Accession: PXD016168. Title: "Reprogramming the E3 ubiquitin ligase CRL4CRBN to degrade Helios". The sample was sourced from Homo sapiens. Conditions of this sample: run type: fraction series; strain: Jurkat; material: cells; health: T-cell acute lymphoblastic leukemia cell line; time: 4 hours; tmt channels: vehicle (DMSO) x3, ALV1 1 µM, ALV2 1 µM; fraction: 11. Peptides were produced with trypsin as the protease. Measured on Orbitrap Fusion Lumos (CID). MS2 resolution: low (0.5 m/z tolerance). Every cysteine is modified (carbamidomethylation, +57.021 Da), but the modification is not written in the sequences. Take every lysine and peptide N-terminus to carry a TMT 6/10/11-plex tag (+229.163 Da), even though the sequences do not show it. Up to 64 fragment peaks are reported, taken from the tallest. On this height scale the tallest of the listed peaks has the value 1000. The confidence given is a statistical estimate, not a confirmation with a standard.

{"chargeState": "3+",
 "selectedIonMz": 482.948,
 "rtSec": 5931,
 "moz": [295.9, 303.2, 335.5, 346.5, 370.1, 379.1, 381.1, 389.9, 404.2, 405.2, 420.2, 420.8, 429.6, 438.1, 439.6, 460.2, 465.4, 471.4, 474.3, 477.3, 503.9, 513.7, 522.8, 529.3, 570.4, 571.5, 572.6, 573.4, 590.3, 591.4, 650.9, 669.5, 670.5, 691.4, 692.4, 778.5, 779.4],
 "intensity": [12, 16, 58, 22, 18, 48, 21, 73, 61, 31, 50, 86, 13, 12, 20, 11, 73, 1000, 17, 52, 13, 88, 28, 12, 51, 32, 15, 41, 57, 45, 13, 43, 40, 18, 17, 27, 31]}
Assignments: 404.2 y3; 590.3 y4; 691.4 y5; 346.5 y5(2+); 778.5 y6; 389.9 y6(2+); 570.4 b4; 669.5 b5; 335.5 b5(2+); 513.7 b8-H2O(2+) or b8-NH3(2+)
Best match: AVGLVSTWTQR
Assignment confidence: firm
Close rivals: none close
Monoisotopic mass: 1445.8194 Da | Backbone bonds with an ion: 5 of 10 | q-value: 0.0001 | Protein match: FYVE, RhoGEF and PH domain-containing protein 3 (FGD3, Q5JSP0) | Position in protein: 257-267